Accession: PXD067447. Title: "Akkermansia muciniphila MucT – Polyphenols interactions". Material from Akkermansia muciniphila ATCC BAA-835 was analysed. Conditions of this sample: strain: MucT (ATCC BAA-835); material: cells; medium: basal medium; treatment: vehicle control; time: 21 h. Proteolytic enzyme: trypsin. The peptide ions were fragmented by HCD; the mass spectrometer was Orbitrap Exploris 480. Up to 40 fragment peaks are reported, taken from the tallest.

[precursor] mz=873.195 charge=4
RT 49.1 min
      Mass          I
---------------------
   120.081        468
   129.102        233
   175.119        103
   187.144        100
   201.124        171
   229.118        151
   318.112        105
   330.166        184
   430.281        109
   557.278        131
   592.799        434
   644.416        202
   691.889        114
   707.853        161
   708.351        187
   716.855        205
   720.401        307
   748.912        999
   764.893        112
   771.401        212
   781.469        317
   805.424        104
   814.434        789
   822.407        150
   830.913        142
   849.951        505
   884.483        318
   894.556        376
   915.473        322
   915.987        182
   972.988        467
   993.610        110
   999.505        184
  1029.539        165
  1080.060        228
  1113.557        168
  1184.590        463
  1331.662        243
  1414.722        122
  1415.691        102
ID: DIVTRDAIDNAFTIDMAMGGSSNTVLHTLAIAR [high]
PTMs: none
Elemental formula: C148H245N43O50S2
Calculated mass: 3488.7392 Da
Explained intensity: 94%
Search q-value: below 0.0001
Residues whose order the peaks leave open: D1-I2, V3-A7, S21-T24, T28-L29, A30-A32
Assigned peaks: 120.081 is imm(F), 175.119 is y1+, 201.124 is a2+, 229.118 is b2+, 318.112 is DMA internal, 330.166 is TID internal, 430.281 is y4+, 557.278 is b10++, 592.799 is b11++, 644.416 is y6+, 691.889 is y13++, 707.853 is b13-H2O++, 708.351 is b13-NH3++, 716.855 is b13++, 720.401 is y14++, 748.912 is y15++, 764.893 is b14-NH3++, 771.401 is b7+, 781.469 is y7+, 805.424 is y16-H2O++, 814.434 is y16++, 822.407 is b15-NH3++, 830.913 is b15++, 849.951 is y17++, 884.483 is b8+, 894.556 is y8+, 915.473 is y18++, 972.988 is y19++, 993.610 is y9+, 999.505 is b9+, 1029.539 is y20++, 1080.060 is y21++, 1113.557 is b10+, 1184.590 is b11+, 1331.662 is b12+, 1415.691 is b13-NH3+